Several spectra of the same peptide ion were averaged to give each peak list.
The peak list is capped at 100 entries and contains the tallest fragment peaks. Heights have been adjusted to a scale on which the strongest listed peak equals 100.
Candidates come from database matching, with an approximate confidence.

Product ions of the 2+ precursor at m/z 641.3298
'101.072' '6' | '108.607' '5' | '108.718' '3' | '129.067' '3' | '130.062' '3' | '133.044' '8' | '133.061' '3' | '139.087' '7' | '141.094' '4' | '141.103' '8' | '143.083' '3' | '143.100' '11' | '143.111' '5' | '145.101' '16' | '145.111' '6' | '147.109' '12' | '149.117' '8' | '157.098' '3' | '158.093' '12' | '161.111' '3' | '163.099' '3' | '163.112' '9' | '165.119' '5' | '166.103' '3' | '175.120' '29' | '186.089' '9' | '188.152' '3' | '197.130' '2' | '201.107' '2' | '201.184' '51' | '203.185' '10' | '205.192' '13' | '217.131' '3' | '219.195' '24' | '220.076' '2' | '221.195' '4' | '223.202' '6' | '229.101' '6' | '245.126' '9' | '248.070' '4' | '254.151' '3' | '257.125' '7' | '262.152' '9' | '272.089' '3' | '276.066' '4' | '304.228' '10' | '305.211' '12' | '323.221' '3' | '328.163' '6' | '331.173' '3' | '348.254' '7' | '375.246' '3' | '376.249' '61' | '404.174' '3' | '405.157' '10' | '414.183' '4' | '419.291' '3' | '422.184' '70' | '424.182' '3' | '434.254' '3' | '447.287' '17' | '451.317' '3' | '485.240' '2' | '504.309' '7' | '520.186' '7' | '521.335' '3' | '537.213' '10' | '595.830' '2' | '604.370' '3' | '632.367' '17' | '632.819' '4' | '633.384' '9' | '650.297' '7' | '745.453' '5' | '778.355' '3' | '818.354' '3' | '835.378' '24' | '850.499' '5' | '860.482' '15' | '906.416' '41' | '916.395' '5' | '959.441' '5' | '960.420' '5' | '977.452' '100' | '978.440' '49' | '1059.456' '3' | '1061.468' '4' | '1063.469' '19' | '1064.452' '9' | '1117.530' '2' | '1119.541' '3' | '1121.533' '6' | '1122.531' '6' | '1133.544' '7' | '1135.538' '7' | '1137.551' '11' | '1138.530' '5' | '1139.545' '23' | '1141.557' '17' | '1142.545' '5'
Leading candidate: [+304.2054]-AAGQIDC[+57.0215]SR
Certainty: confident, 99%
Elemental formula: C44[13C]7H88N17[15N]O18S
Intensity explained: 40%
Cleavages seen: 8 of 8
Species: Escherichia coli
Marked peaks:
| m/z | ion |
|---|---|
| 101.072 | imm(Q) |
| 133.044 | imm(C(cam)) |
| 158.093 | y1-NH3 |
| 175.120 | y1 |
| 245.126 | y2-NH3 |
| 257.125 | int. AGQ |
| 262.152 | y2 |
| 305.211 | intact tag |
| 348.254 | a1 |
| 376.249 | b1 |
| 404.174 | y3-H2O |
| 405.157 | y3-NH3 |
| 419.291 | a2 |
| 422.184 | y3 |
| 447.287 | b2 |
| 504.309 | b3 |
| 520.186 | y4-NH3 |
| 537.213 | y4 |
| 604.370 | a4 |
| 632.367 | b4 |
| 632.819 | p-NH3 2+ |
| 650.297 | y5 |
| 745.453 | b5 |
| 778.355 | y6 |
| 818.354 | y7-NH3 |
| 835.378 | y7 |
| 860.482 | b6 |
| 906.416 | y8 |

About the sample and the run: Source organism: Escherichia coli. Peptides were fragmented with HCD.